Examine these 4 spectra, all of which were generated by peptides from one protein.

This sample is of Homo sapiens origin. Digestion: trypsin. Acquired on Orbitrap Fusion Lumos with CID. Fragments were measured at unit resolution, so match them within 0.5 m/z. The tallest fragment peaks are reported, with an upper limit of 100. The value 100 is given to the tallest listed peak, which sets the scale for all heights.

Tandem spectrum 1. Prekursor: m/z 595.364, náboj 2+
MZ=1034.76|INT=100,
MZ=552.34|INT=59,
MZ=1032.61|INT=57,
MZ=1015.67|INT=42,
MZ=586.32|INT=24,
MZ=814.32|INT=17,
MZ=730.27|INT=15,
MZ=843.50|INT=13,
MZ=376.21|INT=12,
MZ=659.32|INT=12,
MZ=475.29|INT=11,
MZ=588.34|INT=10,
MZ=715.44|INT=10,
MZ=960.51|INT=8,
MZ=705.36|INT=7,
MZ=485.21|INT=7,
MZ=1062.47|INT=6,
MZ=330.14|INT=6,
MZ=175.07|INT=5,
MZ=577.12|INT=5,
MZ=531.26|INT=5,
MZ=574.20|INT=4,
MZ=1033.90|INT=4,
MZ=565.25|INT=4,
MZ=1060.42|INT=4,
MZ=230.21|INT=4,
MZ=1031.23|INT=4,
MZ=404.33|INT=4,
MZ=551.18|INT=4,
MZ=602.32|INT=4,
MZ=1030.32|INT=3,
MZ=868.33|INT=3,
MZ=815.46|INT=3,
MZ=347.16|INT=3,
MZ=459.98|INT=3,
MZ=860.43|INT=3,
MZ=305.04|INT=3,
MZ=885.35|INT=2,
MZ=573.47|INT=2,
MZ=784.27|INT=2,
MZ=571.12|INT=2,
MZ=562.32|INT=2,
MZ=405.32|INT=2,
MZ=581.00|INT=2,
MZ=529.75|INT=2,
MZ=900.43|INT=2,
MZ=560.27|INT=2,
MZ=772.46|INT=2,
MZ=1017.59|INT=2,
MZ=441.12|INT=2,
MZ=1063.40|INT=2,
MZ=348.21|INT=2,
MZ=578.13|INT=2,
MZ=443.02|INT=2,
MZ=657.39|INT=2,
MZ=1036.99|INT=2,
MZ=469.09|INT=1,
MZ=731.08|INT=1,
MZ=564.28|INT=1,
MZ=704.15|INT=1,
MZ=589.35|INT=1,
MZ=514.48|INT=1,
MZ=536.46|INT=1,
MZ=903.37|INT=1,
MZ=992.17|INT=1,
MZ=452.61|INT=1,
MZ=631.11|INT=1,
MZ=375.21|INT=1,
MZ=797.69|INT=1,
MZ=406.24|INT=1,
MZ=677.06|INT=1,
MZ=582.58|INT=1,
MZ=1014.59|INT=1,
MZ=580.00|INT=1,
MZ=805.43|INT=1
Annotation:
* 175.07 = y1
* 330.14 = y3-NH3
* 347.16 = y3
* 376.21 = b1
* 475.29 = b2
* 531.26 = y5
* 586.32 = precursor-H2O++
* 588.34 = b3
* 589.35 = b3 iso1
* 602.32 = y6
* 659.32 = b4
* 715.44 = y7
* 730.27 = b5
* 731.08 = b5 iso1
* 814.32 = y8
* 815.46 = y8 iso1
* 843.50 = b6
* 1015.67 = b8
Best match: [TMTpro]-AVIAAIGDR
Estimated confidence: 99%

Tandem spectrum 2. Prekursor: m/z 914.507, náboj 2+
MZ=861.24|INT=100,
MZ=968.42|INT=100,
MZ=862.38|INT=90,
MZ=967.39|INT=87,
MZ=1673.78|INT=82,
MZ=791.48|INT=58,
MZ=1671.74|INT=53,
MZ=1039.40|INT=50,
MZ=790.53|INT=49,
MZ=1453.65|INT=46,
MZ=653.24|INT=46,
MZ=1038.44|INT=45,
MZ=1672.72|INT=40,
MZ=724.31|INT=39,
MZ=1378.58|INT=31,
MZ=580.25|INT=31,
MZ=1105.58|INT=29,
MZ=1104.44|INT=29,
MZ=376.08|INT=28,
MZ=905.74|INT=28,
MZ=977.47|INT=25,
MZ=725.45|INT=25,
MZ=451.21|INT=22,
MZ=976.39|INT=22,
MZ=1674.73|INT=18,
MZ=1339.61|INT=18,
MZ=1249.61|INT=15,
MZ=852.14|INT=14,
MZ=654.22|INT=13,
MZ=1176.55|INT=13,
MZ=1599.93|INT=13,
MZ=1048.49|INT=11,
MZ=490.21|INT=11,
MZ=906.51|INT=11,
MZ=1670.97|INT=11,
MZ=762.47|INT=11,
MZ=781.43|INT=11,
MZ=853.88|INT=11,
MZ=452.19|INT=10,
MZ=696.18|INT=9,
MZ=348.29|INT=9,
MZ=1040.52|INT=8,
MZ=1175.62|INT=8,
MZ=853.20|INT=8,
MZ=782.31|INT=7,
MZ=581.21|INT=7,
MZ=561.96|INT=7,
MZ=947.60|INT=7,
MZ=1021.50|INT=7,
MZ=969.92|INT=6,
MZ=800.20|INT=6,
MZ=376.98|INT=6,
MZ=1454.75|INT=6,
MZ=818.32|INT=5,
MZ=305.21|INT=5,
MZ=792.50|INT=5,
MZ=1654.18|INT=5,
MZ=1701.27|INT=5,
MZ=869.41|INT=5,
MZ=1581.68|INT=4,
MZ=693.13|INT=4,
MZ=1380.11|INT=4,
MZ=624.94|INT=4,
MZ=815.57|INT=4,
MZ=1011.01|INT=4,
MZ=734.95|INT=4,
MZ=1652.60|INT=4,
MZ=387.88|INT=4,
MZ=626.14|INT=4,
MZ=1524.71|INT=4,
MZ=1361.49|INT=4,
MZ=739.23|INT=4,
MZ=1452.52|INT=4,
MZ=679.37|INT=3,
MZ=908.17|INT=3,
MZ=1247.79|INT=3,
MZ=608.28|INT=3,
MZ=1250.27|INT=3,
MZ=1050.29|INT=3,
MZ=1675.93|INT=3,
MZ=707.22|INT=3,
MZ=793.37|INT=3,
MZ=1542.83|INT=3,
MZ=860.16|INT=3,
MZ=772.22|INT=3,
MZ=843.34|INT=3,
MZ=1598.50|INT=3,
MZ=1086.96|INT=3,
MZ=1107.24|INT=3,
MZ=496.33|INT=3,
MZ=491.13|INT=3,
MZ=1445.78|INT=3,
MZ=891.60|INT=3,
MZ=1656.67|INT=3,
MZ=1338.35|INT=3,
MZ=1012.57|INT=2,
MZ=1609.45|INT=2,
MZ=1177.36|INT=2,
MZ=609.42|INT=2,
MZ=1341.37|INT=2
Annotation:
* 348.29 = a1
* 376.08 = b1
* 376.98 = b1 iso1
* 451.21 = y1
* 490.21 = b2
* 491.13 = b2 iso1
* 580.25 = y2
* 581.21 = y2 iso1
* 653.24 = b3
* 654.22 = b3 iso1
* 707.22 = b4-NH3
* 724.31 = b4
* 781.43 = b5
* 790.53 = y4
* 843.34 = y5-H2O
* 861.24 = y5
* 967.39 = b7
* 976.39 = y6
* 1038.44 = b8
* 1104.44 = y8
* 1175.62 = y9
Best match: [TMTpro]-ANYAGADAPIEK[TMTpro]
Estimated confidence: 99%

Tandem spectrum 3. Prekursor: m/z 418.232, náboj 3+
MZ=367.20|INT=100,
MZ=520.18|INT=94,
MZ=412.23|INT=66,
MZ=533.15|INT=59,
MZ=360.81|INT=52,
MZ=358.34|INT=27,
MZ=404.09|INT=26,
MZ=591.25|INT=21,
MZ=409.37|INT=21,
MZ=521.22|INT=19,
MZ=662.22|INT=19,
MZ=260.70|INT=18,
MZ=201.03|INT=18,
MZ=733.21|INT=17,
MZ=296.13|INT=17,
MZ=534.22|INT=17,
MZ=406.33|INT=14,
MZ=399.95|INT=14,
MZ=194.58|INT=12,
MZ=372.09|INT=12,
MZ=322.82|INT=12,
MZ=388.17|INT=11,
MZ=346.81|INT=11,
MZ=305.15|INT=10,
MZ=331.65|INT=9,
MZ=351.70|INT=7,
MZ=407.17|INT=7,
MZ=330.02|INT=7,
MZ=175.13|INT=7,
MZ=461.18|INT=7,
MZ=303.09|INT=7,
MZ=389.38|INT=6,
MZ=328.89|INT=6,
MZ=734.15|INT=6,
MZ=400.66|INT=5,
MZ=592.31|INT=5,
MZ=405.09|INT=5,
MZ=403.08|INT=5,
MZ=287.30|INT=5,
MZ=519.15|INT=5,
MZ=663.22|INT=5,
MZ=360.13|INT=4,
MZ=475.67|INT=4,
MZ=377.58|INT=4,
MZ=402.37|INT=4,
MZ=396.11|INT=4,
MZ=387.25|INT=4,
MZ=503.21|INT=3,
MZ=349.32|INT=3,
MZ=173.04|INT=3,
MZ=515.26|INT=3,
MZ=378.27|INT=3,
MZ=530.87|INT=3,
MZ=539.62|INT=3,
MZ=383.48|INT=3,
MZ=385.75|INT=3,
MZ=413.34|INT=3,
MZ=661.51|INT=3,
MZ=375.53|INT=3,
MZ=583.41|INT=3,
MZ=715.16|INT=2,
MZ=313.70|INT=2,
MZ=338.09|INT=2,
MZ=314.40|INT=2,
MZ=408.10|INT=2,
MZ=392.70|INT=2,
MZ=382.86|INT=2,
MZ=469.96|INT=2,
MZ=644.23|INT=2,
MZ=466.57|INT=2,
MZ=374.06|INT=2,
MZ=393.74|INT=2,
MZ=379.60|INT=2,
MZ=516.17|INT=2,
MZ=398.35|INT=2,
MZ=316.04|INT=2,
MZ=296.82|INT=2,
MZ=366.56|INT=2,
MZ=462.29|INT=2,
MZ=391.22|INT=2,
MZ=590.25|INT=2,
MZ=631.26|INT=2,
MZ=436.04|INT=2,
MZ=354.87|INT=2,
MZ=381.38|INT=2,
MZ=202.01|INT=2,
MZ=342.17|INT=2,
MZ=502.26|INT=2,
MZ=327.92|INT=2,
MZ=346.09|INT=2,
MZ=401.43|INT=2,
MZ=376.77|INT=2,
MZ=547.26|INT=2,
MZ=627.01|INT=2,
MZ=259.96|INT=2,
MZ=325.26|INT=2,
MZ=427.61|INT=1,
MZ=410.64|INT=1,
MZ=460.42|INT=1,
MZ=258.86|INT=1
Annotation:
* 260.70 = b2++
* 296.13 = b3++
* 303.09 = y2
* 331.65 = y5++
* 360.81 = b4++
* 367.20 = y6++
* 404.09 = y3
* 405.09 = y3 iso1
* 412.23 = precursor-H2O+++
* 503.21 = b2-NH3
* 520.18 = b2
* 521.22 = b2 iso1
* 533.15 = y4
* 534.22 = y4 iso1
* 591.25 = b3
* 592.31 = b3 iso1
* 662.22 = y5
* 663.22 = y5 iso1
* 733.21 = y6
* 734.15 = y6 iso1
Best match: SK[TMTpro]AEETQR
Estimated confidence: 99%

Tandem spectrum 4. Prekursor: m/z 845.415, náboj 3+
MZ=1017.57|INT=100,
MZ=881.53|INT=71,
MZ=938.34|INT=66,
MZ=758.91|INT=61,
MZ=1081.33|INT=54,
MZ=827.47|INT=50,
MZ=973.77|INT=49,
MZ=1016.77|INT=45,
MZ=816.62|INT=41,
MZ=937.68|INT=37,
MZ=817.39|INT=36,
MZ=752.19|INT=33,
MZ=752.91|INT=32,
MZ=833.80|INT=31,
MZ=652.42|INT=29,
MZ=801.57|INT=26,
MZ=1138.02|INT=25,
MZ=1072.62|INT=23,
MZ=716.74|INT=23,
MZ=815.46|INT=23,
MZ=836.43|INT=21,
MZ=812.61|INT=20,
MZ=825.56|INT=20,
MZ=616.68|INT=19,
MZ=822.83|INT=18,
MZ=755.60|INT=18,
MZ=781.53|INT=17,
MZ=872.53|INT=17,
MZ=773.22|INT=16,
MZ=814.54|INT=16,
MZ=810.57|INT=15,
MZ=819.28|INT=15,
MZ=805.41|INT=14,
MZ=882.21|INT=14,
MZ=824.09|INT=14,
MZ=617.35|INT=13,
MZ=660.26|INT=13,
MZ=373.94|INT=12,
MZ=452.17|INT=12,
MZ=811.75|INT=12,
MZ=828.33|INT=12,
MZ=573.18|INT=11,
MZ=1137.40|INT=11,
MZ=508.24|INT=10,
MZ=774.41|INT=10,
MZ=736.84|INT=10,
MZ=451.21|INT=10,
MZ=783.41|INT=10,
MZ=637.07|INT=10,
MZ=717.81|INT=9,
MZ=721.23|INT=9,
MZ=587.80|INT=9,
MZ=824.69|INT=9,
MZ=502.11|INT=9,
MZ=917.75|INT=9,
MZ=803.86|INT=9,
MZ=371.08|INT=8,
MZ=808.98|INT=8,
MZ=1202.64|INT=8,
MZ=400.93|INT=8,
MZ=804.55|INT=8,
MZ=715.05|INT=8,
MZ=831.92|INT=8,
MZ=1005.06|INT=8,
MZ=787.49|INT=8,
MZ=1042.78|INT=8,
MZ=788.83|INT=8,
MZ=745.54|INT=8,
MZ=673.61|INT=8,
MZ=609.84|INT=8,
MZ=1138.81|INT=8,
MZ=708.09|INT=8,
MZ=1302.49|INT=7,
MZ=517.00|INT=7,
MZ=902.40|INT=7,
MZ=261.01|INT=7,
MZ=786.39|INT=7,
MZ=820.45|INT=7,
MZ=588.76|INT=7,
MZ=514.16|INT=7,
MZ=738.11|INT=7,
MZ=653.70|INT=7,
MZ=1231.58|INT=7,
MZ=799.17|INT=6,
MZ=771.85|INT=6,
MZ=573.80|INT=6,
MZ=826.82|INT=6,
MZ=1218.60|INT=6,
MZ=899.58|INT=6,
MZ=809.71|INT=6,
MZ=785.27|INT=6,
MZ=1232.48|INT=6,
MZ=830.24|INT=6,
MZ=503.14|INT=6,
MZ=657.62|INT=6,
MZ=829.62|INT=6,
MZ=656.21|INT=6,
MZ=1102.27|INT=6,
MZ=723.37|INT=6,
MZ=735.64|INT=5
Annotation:
* 261.01 = b2
* 451.21 = y1
* 502.11 = b4 or y11+++
* 508.24 = y2
* 616.68 = b11++ or y8++
* 660.26 = b6
* 716.74 = y10++
* 721.23 = y17+++
* 752.19 = b14++ or y11++
* 758.91 = y18+++
* 773.22 = b7
* 774.41 = b7 iso1
* 816.62 = b15++
* 881.53 = y13++
* 902.40 = b8
* 938.34 = y14++
* 973.77 = y15++
* 1016.77 = y16++
* 1081.33 = y17++
* 1138.02 = y18++
* 1231.58 = b11
* 1232.48 = b11 iso1
* 1302.49 = b12
Best match: MELQSALEEAEASLEHEEGK[TMTpro]
Estimated confidence: 99%

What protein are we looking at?
Myosin-7 (MYH7, P12883).